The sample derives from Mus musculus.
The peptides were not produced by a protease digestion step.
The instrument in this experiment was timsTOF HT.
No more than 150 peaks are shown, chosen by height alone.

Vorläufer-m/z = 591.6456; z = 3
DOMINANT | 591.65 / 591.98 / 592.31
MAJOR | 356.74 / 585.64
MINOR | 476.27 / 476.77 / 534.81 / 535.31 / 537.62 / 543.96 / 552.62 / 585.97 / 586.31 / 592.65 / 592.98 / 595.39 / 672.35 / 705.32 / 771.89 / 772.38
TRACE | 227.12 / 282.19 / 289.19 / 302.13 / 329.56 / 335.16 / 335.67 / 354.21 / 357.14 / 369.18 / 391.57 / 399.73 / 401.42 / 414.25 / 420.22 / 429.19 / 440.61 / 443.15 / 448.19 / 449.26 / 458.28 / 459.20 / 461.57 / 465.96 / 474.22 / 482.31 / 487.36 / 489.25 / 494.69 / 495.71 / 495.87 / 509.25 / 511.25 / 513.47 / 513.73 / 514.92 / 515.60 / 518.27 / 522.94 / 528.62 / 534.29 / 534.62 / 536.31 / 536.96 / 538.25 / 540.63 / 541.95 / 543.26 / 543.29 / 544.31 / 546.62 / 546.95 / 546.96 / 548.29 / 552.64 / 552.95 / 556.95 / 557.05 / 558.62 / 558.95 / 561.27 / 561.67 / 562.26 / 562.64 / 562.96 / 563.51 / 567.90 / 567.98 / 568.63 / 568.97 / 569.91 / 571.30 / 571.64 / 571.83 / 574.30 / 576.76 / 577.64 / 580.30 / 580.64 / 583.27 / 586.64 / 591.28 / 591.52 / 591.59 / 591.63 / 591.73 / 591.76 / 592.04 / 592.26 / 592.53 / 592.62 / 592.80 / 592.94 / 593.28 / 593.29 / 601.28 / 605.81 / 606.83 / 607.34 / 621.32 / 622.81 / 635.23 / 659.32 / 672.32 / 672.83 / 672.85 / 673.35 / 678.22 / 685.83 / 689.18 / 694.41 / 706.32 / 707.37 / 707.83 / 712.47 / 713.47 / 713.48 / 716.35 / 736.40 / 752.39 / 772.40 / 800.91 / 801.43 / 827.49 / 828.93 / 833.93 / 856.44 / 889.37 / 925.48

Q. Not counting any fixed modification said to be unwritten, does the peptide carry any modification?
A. No, there is none to report.

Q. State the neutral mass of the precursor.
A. Computed: 1771.915 Da. Method: (m/z − 1.00728) × 3.

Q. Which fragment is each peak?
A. 487.36 = y4, 712.47 = y6 +PQ, 356.74 = y6++, 827.49 = y7 +D, 414.25 = y7++, 534.81 = y10++ +PGS, 606.83 = y12++ +GS, 672.35 = y13++ +M, 736.40 = y14++ +K, 800.91 = y15++ +E, 302.13 = b3 +ATE, 561.27 = b5 +KM, 705.32 = b7 +GS, 707.83 = b14++, 771.89 = b15++ +K, 449.26 = y8-NH3++, 543.26 = b5-H2O, 585.64 = p-H2O+++, 591.65 = p+++, 354.21 = int. PQK, 357.14 = int. PGSD, 482.31 = int. PQKK, 595.39 = int. PQKKL, 535.31 = y10++ 13C, 585.97 = p-H2O+++ 13C, 586.31 = p-H2O+++ 13C2, 591.98 = p+++ 13C, 592.31 = p+++ 13C2, 592.65 = p+++ 13C3, 607.34 = y12++ 13C, 672.85 = y13++ 13C, 673.35 = y13++ 13C2, 706.32 = b7 13C, 713.47 = y6 13C, 772.38 = b15++ 13C

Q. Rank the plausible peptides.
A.
  ATEKMGSPGSDPQKKLV (99%)

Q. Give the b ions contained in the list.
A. b3, b5, b7, b14 and b15.

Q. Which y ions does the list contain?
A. y4, y6, y7, y10, y12, y13, y14 and y15.

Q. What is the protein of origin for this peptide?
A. NHS-like protein 3 (Nhsl3, A2A7S8), residues 997 to 1013.